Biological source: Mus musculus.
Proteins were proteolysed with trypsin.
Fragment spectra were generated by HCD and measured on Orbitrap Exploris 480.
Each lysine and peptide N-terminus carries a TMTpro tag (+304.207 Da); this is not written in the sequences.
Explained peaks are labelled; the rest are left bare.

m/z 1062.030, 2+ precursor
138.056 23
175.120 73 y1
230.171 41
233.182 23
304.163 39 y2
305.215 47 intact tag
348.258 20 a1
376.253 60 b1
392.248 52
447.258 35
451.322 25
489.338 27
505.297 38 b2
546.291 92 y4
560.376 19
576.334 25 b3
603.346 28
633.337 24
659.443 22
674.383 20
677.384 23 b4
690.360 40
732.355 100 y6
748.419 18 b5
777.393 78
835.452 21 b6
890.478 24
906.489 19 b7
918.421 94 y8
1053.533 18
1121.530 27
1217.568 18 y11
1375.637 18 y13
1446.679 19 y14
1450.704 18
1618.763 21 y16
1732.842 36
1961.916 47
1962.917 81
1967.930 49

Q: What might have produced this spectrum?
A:
1. AEATASALADADADLEER (prob. 99%)

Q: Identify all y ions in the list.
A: y1, y2, y4, y6, y8, y11, y13, y14 and y16.

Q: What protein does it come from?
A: Charged multivesicular body protein 2a (Chmp2a, Q9DB34), residues 198 to 215.

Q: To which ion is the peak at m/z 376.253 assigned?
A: The ion b1 accounts for m/z 376.253: the first residue (A), charge 1+.